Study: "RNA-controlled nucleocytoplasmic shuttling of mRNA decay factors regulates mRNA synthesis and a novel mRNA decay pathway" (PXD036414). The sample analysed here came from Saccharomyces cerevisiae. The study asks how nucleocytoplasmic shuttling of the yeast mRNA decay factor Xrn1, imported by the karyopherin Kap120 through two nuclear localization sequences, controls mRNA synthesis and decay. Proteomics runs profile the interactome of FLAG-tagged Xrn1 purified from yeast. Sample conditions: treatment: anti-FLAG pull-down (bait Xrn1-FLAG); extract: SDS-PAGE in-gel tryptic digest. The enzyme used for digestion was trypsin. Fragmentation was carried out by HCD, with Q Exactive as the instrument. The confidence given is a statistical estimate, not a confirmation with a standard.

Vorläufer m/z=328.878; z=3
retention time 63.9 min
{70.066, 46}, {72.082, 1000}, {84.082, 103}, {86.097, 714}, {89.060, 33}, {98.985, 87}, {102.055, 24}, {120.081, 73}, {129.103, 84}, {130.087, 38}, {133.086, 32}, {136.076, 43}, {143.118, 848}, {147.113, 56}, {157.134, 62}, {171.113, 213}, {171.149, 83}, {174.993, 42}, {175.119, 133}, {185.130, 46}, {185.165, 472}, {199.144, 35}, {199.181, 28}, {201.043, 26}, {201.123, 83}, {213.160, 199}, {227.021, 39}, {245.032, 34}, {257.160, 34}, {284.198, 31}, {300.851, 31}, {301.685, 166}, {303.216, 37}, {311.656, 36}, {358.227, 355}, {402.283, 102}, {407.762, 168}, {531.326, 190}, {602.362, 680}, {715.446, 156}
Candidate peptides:
1. AVVLAEVKR (prob. 99%)
Share of listed intensity explained: 88% | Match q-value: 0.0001 | From protein: Multifunctional tryptophan biosynthesis protein (TRP3, P00937) | Taxon: Saccharomyces cerevisiae | Precursor neutral mass: 983.612 Da | Order taken from the database: A1-V2
Explained peaks: imm V = 72.082 | imm K-NH3 = 84.082 | imm L/I = 86.097 | imm E = 102.055 | a_2 = 143.118 | LA-CO internal = 157.134 | b_2 = 171.113 | VV-CO internal = 171.149 | y_1 = 175.119 | LA internal = 185.130 | VL-CO internal = 185.165 | VV internal = 199.144 | VL internal = 213.160 | y_4-H2O 2+ = 257.160 | VLA internal = 284.198 | y_5 2+ = 301.685 | y_2 = 303.216 | y_6 2+ = 358.227 | y_3 = 402.283 | y_7 2+ = 407.762 | y_4 = 531.326 | y_5 = 602.362 | y_6 = 715.446